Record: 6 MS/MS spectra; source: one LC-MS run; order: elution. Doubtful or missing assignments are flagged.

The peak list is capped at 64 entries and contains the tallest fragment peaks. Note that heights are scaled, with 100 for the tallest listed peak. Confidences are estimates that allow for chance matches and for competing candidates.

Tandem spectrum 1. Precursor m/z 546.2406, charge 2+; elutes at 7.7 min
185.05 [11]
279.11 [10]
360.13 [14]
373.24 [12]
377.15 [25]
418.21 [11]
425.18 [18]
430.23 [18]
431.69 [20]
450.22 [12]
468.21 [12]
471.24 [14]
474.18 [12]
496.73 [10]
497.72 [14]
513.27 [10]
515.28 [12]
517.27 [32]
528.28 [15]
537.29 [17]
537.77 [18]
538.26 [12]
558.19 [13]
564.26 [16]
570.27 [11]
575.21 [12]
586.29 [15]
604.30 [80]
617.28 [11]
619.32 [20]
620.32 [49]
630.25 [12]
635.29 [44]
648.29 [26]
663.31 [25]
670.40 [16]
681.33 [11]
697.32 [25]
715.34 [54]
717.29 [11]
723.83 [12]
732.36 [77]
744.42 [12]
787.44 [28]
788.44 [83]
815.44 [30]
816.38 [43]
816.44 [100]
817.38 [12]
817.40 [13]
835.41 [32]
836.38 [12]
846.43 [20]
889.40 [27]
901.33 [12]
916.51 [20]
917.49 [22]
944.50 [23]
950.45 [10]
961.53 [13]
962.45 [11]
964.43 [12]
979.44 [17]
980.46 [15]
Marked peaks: b3 = 360.13 | y7-NH3^2+ = 431.69 | y4 = 517.27 | b5-NH3 = 558.19 | b5 = 575.21 | y5-H2O = 586.29 | y5 = 604.30 | y6-NH3 = 715.34 | y6 = 732.36 | y8 = 962.45
Proposed peptide: ET[-18.0106]M[+15.9949]QSLNDR
Certainty: 60%
Lower-ranked matches: E[-18.0106]TM[+15.9949]QSLNDR (confidence 30%)

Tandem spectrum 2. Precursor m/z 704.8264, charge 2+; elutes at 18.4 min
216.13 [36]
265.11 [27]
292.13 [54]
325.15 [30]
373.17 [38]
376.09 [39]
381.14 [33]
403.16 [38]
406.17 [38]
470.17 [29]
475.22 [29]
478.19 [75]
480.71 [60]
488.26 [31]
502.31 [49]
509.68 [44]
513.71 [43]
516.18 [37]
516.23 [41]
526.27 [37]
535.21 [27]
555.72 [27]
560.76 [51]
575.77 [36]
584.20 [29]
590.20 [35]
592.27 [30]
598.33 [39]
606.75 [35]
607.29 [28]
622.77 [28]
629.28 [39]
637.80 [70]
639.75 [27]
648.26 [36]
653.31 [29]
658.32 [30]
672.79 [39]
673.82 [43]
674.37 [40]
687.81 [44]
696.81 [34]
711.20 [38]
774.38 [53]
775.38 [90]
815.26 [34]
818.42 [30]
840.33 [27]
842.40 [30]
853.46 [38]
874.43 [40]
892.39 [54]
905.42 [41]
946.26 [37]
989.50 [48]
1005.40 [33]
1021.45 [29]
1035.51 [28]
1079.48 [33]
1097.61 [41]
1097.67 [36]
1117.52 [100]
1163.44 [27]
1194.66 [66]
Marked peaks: b2 = 292.13 | b3-H2O = 403.16 | b4 = 478.19 | y3 = 488.26 | b5 = 535.21 | b11-H2O^2+ = 622.77 | y6 = 775.38 | y7 = 874.43 | y10 = 1117.52
Proposed peptide: YQEGGVESAFH[+57.0215]K
Certainty: 30%
Lower-ranked matches: something unlisted (confidence 70%)

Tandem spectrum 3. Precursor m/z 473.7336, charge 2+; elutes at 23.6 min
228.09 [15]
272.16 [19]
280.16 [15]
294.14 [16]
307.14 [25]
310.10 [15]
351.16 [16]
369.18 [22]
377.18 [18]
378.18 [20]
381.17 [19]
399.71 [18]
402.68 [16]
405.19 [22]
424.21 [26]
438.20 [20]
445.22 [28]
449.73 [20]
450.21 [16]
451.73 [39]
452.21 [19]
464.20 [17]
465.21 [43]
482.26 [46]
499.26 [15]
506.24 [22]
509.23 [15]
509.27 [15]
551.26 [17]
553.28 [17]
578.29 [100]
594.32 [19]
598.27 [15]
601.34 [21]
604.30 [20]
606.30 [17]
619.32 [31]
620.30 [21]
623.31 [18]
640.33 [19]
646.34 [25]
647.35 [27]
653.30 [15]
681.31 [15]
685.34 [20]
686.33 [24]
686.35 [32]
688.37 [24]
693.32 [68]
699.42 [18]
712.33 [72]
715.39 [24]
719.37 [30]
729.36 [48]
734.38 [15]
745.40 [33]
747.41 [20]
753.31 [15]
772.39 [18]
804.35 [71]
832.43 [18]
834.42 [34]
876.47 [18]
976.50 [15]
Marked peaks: y2 = 307.14 | b4 = 369.18 | y3 = 378.18 | y8^2+ = 445.22 | y4 = 465.21 | b5 = 482.26 | y5 = 578.29 | b7 = 640.33 | y6 = 693.32
Proposed peptide: GLT[-18.0106]DLSAC[+57.0215]K
Certainty: 85%
Lower-ranked matches: something unlisted (confidence 15%)
Modified residues: dehydration on T3 and carbamidomethylation on C8; Theoretical neutral mass: 945.4590 Da; Matched intensity: 23%; Bond coverage: 6 of 8

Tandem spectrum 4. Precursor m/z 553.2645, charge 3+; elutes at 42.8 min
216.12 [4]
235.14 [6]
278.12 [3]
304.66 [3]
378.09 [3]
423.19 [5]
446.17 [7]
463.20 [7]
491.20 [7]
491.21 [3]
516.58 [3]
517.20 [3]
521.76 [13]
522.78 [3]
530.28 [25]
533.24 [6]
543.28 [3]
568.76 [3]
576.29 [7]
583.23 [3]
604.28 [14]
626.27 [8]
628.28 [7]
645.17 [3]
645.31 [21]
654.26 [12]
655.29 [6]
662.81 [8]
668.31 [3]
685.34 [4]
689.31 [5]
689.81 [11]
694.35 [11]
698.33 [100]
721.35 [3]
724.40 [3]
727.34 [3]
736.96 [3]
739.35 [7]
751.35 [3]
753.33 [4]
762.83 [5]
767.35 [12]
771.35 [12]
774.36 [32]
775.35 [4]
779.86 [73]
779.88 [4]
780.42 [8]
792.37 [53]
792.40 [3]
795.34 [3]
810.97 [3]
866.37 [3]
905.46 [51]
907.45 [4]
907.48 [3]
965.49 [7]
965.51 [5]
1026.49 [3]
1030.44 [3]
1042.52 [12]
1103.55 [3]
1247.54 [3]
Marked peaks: a2 = 235.14 | y8^2+ = 521.76 | y4 = 530.28 | y5-NH3 = 628.28 | y5 = 645.31 | y11^2+ = 662.81 | y12-H2O^2+ = 689.31 | y12-NH3^2+ = 689.81 | y12^2+ = 698.33 | b7 = 753.33 | y13-NH3^2+ = 771.35 | y6-H2O = 774.36 | y6-NH3 = 775.35 | y13^2+ = 779.86 | y6 = 792.37 | y7 = 905.46 | y8 = 1042.52
Proposed peptide: VYAN[-17.0265]GQHLFDFAHR
Certainty: 50%
Lower-ranked matches: VYANGQ[-17.0265]HLFDFAHR (confidence 25%); something unlisted (confidence 25%)

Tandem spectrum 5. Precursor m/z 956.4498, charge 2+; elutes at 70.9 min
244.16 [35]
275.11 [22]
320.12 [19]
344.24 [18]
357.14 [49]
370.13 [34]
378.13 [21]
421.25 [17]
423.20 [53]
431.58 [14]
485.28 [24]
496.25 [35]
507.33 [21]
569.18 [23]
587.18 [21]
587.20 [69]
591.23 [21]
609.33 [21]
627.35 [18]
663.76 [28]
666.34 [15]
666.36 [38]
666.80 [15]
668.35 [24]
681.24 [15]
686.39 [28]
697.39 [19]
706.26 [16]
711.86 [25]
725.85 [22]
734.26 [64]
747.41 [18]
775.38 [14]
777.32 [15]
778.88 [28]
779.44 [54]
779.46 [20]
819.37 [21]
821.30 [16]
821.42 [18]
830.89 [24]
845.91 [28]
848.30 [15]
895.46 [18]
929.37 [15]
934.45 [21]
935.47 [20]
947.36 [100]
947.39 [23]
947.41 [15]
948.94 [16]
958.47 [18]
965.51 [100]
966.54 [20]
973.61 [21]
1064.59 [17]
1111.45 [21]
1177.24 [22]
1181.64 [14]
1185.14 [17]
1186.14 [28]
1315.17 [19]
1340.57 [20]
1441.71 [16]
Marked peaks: y2 = 244.16 | b4 = 357.14 | internal IGLH = 421.25 | internal GLHD = 423.20 | y4 = 496.25 | b6-H2O = 569.18 | b6 = 587.20 | y5 = 609.33 | y6 = 666.36 | a7 = 706.26 | y12-H2O^2+ = 711.86 | b7 = 734.26 | y7 = 779.44 | b8 = 848.30 | b9-H2O = 929.37 | b9 = 947.36 | y8 = 965.51 | y9 = 1064.59
Proposed peptide: [-18.0106]-ESGTDDFNVWIGLHDPK
Certainty: 65%
Lower-ranked matches: something unlisted (confidence 35%)

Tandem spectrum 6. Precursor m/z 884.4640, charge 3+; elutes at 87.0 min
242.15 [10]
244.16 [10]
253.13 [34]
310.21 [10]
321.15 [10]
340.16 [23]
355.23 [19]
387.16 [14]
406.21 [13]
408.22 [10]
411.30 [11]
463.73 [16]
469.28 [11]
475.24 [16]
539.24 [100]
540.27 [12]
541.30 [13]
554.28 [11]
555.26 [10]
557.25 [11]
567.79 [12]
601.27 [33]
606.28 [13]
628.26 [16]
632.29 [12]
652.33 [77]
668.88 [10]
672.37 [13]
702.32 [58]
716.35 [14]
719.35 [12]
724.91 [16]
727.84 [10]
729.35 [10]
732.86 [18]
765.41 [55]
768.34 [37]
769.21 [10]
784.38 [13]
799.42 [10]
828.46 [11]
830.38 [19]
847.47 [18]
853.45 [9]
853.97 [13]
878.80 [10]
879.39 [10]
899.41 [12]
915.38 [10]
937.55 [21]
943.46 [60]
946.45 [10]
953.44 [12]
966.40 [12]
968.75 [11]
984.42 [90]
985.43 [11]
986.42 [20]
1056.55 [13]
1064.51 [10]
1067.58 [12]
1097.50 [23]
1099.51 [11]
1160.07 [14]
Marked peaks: internal LAG = 242.15 | y2 = 253.13 | y3 = 340.16 | internal LLQ = 355.23 | y6 = 601.27 | y7 = 702.32 | y15-H2O^2+ = 784.38 | y8 = 830.38 | parent-NH3^3+ = 878.80 | b9 = 937.55 | y9 = 943.46 | y10 = 1056.55
Proposed peptide: LLVLAGPC[+57.0215]LEETGELLLQTGGFSPH
Certainty: 90%
Modified residues: carbamidomethylation on C8; Theoretical neutral mass: 2650.3676 Da; Matched intensity: 25%; Bond coverage: 8 of 24; Termini: one end was not made by the enzyme

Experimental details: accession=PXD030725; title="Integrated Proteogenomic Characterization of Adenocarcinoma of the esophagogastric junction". The analysed material came from Homo sapiens. Experimental condition: material: esophagogastric junction tissue. Proteins were subjected to digestion with trypsin. The experiment used autoflex as its mass spectrometer.